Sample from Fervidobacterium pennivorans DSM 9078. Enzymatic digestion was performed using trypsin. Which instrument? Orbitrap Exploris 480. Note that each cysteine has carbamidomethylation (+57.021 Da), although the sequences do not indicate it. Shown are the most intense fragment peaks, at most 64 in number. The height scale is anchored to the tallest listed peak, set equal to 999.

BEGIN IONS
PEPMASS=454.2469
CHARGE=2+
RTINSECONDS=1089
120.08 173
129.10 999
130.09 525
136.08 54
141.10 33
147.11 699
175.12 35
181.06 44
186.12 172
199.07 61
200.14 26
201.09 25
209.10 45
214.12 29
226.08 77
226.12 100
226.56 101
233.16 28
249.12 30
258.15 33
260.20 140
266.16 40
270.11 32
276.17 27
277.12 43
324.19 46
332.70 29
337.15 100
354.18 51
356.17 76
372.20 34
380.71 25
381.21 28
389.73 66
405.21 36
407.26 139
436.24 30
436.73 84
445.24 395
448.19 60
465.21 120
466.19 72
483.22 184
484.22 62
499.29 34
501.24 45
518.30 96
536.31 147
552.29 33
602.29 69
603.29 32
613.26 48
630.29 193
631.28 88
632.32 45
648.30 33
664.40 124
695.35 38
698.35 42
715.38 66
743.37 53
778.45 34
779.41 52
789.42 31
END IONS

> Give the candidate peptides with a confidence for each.
ENKEFLK, probability 99%

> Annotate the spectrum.
- imm. F, 120.08
- y1-H2O+, 129.10
- y1-NH3+, 130.09
- y1+, 147.11
- b2-H2O+, 226.08
- int(EF-CO), 249.12
- int(KE), 258.15
- y2+, 260.20
- int(EF), 277.12
- y5-NH3++, 324.19
- y5++, 332.70
- b3-H2O+, 354.18
- y6-NH3++, 381.21
- y6++, 389.73
- int(KEF), 405.21
- y3+, 407.26
- p-H2O++, 445.24
- b4-H2O+, 483.22
- y4-H2O+, 518.30
- y4+, 536.31
- b5-H2O+, 630.29
- b5+, 648.30
- y5+, 664.40
- b6-H2O+, 743.37
- y6+, 778.45

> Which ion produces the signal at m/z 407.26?
Ion y3+ is the peak at m/z 407.26: the last 3 residues (FLK), charge 1+.